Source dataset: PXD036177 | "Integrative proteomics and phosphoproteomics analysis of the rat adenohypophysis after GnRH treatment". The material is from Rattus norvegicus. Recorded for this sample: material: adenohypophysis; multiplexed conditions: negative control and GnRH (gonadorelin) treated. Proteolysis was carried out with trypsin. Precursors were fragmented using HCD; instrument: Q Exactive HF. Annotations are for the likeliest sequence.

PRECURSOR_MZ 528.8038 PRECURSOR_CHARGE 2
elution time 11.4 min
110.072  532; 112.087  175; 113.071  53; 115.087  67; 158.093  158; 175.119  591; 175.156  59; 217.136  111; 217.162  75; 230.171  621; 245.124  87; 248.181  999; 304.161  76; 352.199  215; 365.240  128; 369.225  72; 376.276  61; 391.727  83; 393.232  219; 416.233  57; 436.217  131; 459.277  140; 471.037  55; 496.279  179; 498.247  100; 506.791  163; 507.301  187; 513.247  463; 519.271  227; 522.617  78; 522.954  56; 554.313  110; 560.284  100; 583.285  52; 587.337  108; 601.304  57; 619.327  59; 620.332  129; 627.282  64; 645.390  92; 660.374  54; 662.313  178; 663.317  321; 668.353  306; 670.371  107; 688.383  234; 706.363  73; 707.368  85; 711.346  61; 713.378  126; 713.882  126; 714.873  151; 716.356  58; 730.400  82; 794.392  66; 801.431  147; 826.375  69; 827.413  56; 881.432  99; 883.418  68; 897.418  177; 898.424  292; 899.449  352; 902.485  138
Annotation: 175.119 -> y1 +R, 369.225 -> y3 +PP, 587.337 -> b4, 688.383 -> b5 +T, 158.093 -> y1-NH3, 352.199 -> y3-NH3, 670.371 -> b5-H2O, 112.087 -> R-NH3 immonium, 230.171 -> tag ion
Top hit: [+229.1629]-GNVSTPPR
Match confidence: 90%
Molecular formula: C42[13C]4H78N13[15N]O14
Matched intensity: 22%
Bond coverage: 3 of 7
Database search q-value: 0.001
Neutral mass: 1055.593 Da